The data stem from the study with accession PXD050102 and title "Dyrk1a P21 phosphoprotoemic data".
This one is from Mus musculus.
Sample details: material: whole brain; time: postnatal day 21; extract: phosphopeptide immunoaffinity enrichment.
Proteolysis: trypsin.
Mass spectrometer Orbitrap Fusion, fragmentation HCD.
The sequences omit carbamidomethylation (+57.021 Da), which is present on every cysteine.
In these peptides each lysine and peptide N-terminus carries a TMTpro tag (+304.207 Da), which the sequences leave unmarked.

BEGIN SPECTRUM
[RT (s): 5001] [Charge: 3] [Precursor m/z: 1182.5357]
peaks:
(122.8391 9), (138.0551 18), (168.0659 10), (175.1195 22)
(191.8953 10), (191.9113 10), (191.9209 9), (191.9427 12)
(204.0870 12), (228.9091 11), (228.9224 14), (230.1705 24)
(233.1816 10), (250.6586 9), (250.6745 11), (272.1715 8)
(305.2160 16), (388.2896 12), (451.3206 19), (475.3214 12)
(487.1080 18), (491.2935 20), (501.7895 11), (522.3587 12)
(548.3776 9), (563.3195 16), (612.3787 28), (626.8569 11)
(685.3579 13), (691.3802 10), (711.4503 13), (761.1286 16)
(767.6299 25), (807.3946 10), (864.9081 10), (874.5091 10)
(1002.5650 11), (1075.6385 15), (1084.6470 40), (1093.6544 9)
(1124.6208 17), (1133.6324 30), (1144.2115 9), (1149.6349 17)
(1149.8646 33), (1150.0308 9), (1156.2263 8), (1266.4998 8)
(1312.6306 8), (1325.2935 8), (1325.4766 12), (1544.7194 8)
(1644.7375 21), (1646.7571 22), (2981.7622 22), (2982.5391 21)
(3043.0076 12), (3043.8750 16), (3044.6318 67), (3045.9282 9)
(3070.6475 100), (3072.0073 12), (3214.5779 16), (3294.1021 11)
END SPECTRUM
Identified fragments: 1149.8646 prec-H3PO4+++, 612.3787 b3, 175.1195 y1, 1149.6349 b7, 305.2160 intact tag, 563.3195 y6++, 685.3579 y8++, 711.4503 b4, 475.3214 b2, 501.7895 b6++, 1002.5650 b6, 874.5091 b5, 864.9081 y11++, 807.3946 y10++
Putative IDs:
#1 GIHVYQFPECDS[Phospho]DEDEDFKQQDR (near certain, 99%)
Modifications: phosphorylation on S12 | Theoretical neutral mass: 3544.5739 Da | Mass error: +3.2 ppm | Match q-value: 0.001 | Precursor neutral mass: 3544.585 Da | Cleavage: one end was not made by the enzyme | Order not shown by the fragments: G1-I2, P8-S12, E14-D15, E16-D17, F18-D22